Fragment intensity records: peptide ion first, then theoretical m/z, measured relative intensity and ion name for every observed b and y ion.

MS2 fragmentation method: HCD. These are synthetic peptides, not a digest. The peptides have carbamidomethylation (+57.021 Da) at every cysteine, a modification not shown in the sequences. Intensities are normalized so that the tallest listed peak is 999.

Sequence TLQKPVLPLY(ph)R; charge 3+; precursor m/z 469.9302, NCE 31
<pre>
175.119; 60 "y1"
215.139; 120 "b2"
314.646; 490 "y4 2+"
343.198; 40 "b3"
371.188; 10 "y5 2+"
418.149; 120 "y2"
469.249; 40 "y7 2+"
471.293; 10 "b4"
531.233; 210 "y3"
533.296; 30 "y8 2+"
568.345; 20 "b5"
628.285; 999 "y4"
667.414; 190 "b6"
741.370; 70 "y5"
780.498; 40 "b7"
840.438; 20 "y6"
937.491; 180 "y7"
</pre>

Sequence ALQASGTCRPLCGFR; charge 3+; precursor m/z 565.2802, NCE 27
<pre>
175.119; 20 "y1"
185.128; 170 "b2"
313.187; 130 "b3"
379.209; 10 "y3"
384.224; 30 "b4"
453.242; 10 "y7 2+"
533.258; 100 "y8 2+"
539.240; 20 "y4"
583.781; 40 "y9 2+"
612.292; 340 "y10 2+"
655.808; 569 "y11 2+"
691.327; 999 "y12 2+"
749.376; 30 "y6"
755.356; 999 "y13 2+"
</pre>

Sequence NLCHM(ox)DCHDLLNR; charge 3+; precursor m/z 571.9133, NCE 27
<pre>
175.119; 50 "y1"
228.134; 180 "b2"
289.162; 30 "y2"
384.212; 120 "y6 2+"
388.165; 80 "b3"
402.246; 90 "y3"
464.227; 619 "y7 2+"
515.330; 220 "y4"
521.740; 60 "y8 2+"
525.224; 30 "b4"
542.692; 60 "b8 2+"
595.258; 170 "y9 2+"
600.205; 170 "b9 2+"
630.357; 300 "y5"
656.747; 50 "b10 2+"
663.788; 500 "y10 2+"
672.259; 10 "b5"
713.289; 20 "b11 2+"
743.803; 999 "y11 2+"
767.416; 40 "y6"
787.286; 180 "b6"
800.345; 40 "y12 2+"
927.447; 20 "y7"
947.317; 40 "b7"
1042.474; 30 "y8"
</pre>

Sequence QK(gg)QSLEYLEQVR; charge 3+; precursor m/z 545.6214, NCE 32
<pre>
175.119; 130 "y1"
274.187; 80 "y2"
322.690; 40 "y5 2+"
350.193; 20 "b5 2+"
371.204; 50 "b2"
402.246; 290 "y3"
404.222; 30 "y6 2+"
414.714; 20 "b6 2+"
496.246; 20 "b7 2+"
499.262; 40 "b3"
531.289; 999 "y4"
586.294; 40 "b4"
644.373; 659 "y5"
699.378; 60 "b5"
807.436; 529 "y6"
828.421; 150 "b6"
936.479; 230 "y7"
991.484; 60 "b7"
</pre>

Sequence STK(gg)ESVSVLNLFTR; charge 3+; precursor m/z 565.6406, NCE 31
<pre>
175.119; 70 "y1"
189.087; 50 "b2"
276.167; 110 "y2"
325.685; 10 "y5 2+"
382.227; 30 "y6 2+"
417.204; 40 "b7 2+"
423.235; 420 "y3"
431.225; 50 "b3"
466.738; 10 "b8 2+"
536.319; 310 "y4"
560.267; 50 "b4"
636.843; 10 "b11 2+"
647.299; 60 "b5"
650.362; 999 "y5"
753.917; 30 "y12 2+"
763.446; 569 "y6"
833.400; 180 "b7"
862.515; 100 "y7"
932.468; 210 "b8"
949.547; 140 "y8"
1045.552; 30 "b9"
1135.647; 10 "y10"
1159.595; 20 "b10"
</pre>

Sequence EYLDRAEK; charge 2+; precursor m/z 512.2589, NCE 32
<pre>
147.113; 289 "y1"
252.150; 36 "y4 2+"
276.155; 60 "y2"
293.113; 156 "b2"
309.664; 24 "y5 2+"
347.193; 24 "y3"
366.206; 132 "y6 2+"
447.738; 229 "y7 2+"
618.321; 530 "y5"
677.325; 60 "b5"
731.405; 999 "y6"
748.362; 84 "b6"
877.405; 277 "b7"
894.468; 144 "y7"
</pre>

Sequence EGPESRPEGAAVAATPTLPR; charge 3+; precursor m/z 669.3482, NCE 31
<pre>
175.119; 40 "y1"
187.071; 20 "b2"
272.172; 80 "y2"
284.124; 40 "b3"
292.182; 270 "y5 2+"
342.706; 60 "y6 2+"
385.256; 40 "y3"
486.303; 90 "y4"
505.731; 120 "b10 2+"
541.249; 410 "b11 2+"
583.356; 999 "y5"
590.783; 160 "b12 2+"
626.302; 120 "b13 2+"
656.300; 30 "b6"
661.820; 20 "b14 2+"
684.404; 330 "y6"
753.353; 20 "b7"
753.923; 20 "y15 2+"
755.441; 490 "y7"
797.439; 50 "y16 2+"
826.478; 559 "y8"
861.960; 10 "y17 2+"
882.395; 30 "b8"
910.487; 50 "y18 2+"
916.463; 20 "b19 2+"
925.547; 80 "y9"
938.997; 10 "y19 2+"
996.584; 20 "y10"
1010.454; 50 "b10"
1081.491; 310 "b11"
1180.559; 90 "b12"
1251.596; 30 "b13"
1322.634; 20 "b14"
1423.681; 10 "b15"
</pre>